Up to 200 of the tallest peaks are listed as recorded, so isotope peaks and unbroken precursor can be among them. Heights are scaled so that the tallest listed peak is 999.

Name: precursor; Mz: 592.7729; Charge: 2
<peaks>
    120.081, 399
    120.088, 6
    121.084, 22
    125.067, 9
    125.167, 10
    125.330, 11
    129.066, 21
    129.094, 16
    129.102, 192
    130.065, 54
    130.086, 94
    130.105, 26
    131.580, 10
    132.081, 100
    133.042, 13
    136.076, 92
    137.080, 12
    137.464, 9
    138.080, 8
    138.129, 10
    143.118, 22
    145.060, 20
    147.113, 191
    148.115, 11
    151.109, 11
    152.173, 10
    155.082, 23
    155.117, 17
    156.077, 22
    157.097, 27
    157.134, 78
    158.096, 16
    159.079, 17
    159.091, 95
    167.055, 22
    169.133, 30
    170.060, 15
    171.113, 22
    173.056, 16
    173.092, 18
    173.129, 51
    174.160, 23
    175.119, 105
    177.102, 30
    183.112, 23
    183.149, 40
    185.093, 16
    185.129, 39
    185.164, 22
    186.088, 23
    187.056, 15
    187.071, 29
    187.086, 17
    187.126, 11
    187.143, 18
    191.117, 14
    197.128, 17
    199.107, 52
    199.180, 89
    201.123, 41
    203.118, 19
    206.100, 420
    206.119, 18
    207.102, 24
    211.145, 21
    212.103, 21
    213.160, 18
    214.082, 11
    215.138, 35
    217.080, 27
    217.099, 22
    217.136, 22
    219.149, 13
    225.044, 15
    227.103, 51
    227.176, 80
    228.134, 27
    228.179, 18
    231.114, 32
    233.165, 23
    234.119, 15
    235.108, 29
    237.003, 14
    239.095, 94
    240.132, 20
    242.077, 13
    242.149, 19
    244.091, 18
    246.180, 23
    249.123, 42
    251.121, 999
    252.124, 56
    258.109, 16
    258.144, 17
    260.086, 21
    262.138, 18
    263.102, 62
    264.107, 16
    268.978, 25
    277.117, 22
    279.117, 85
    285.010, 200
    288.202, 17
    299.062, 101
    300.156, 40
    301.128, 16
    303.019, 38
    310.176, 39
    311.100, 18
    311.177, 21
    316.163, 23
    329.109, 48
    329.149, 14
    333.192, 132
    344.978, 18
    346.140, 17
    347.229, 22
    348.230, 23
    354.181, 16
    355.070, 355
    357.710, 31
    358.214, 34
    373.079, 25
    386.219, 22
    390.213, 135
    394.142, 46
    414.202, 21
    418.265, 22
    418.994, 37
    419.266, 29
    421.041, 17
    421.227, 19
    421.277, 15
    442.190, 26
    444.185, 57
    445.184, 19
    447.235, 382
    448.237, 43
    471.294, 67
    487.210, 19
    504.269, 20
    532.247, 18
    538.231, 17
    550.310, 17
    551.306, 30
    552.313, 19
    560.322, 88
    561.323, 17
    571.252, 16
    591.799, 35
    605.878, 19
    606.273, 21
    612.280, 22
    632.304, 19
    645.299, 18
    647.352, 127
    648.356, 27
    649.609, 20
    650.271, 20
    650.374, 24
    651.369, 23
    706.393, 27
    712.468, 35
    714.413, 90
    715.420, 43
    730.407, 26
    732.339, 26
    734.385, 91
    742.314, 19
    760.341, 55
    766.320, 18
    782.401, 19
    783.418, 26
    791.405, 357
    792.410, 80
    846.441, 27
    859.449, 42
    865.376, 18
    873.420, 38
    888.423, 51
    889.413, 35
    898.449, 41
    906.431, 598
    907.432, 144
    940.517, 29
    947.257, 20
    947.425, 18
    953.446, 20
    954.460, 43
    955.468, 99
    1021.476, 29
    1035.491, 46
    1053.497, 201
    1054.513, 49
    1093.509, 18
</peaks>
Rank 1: MFDGSSIGGWK
Reliability: very strong
Also possible: none
Modifications: none
Elemental formula: C53H77N13O16S
Monoisotopic mass: 1183.5332 Da
Precursor mass error: -1.6 ppm
Bond coverage: 10 of 10
Fragment assignments: 120.081 imm F | 121.084 imm F M+1 | 129.102 y1-H2O | 130.086 y1-NH3 | 130.105 y1-H2O M+1 | 143.118 internal-IG-CO | 145.060 internal-GS | 147.113 y1 | 148.115 y1 M+1 | 159.091 imm W | 171.113 internal-IG | 173.056 internal-DG | 173.129 internal-SI-CO | 183.112 internal-SI-H2O | 201.123 internal-SI | 228.134 internal-IGG | 235.108 internal-FD-CO | 240.132 internal-SIG-H2O | 242.077 internal-DGS-H2O | 251.121 a2 | 252.124 a2 M+1 | 258.144 internal-SIG | 260.086 internal-DGS | 263.102 internal-FD | 264.107 internal-FD M+1 | 279.117 b2 | 301.128 internal-GGW | 316.163 y2-NH3 | 333.192 y2 | 390.213 y3 | 394.142 b3 | 447.235 y4 | 448.237 y4 M+1 | 560.322 y5 | 561.323 y5 M+1 | 647.352 y6 | 648.356 y6 M+1 | 734.385 y7 | 791.405 y8 | 792.410 y8 M+1 | 888.423 y9-H2O | 889.413 y9-NH3 | 906.431 y9 | 907.432 y9 M+1 | 1035.491 y10-H2O | 1053.497 y10

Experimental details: Proteins were cut into peptides with trypsin. The instrument in this experiment was Q Exactive; ions were fragmented by HCD.